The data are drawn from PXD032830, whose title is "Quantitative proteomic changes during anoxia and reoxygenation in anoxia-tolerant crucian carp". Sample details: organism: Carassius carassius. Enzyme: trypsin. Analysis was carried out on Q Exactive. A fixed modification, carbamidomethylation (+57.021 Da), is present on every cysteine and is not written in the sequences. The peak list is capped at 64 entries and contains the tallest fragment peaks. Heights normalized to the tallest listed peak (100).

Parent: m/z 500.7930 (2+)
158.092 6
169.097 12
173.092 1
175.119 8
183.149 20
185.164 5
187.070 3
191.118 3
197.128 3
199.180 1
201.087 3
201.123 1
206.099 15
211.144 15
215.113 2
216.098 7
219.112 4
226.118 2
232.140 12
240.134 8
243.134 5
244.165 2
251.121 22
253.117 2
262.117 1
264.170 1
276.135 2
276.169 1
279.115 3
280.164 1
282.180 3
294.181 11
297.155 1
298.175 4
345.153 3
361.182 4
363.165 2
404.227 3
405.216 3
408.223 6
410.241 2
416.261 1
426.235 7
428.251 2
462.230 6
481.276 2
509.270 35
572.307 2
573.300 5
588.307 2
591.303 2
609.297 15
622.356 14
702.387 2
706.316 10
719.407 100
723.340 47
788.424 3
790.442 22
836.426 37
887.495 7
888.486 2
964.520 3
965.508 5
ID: IPAPISQFK
Conf.: 99%
Competing matches: none
Theoretical neutral mass: 999.5753 Da | Share of listed intensity explained: 52% | Bonds covered: 6 of 8 | Precursor neutral mass: 999.571 Da
Peak annotations: 719.41 = y6 | 509.27 = y4 | 790.44 = y7 | 183.15 = a2 | 211.14 = b2 | 622.36 = y5 | 169.10 = internal-PA | 294.18 = y2 | 216.10 = internal-SQ | 887.50 = y8 | 426.24 = internal-PISQ | 573.30 = internal-PISQF | 298.18 = internal-PIS | 404.23 = y3-H2O | 282.18 = b3 | 405.22 = y3-NH3 | 345.15 = internal-SQF-H2O | 363.17 = internal-SQF | 276.14 = internal-QF | 702.39 = y6-NH3 | 280.16 = internal-PIS-H2O | 276.17 = y2-H2O | 264.17 = b3-H2O | 201.12 = internal-IS